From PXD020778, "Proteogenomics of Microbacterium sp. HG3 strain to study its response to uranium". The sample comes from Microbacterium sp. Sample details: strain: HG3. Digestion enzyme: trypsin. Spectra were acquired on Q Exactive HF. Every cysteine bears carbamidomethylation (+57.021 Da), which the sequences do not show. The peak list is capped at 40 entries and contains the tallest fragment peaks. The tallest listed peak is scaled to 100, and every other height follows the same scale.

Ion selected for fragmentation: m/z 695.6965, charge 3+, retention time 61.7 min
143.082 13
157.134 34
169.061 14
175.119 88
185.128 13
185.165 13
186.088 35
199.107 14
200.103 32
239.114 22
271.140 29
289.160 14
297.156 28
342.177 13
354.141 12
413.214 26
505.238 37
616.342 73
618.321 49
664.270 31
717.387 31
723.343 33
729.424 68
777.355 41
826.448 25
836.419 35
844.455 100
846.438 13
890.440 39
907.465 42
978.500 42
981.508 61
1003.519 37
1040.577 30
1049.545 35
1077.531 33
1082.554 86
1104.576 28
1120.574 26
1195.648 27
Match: DRGTSM(ox)LLITHDLGLAAER - very strong
Mods: oxidation on M6
Intensity explained: 58%
Neutral mass: 2084.068 Da
Order not fixed by the main ion series: D1-R2, G3-M6, G14-E18
Annotation:
  175.119 y1
  616.342 y6
  729.424 y7
  844.455 y8
  981.508 y9
  1082.554 y10
  1195.648 y11
  907.465 y17^2
  664.270 b6
  777.355 b7
  890.440 b8
  1003.519 b9
  1104.576 b10
  826.448 y8-H2O
  1040.577 b10-CH4SO
  143.082 internal AA
  239.114 internal TH
  354.141 internal THD
Likely interfering peptide: ALIEQAHNEAYEVISENR (3+, m/z 696.01): b2 185.128, y2 289.160, y4 505.238, y5 618.321, y6 717.387, b10 1077.531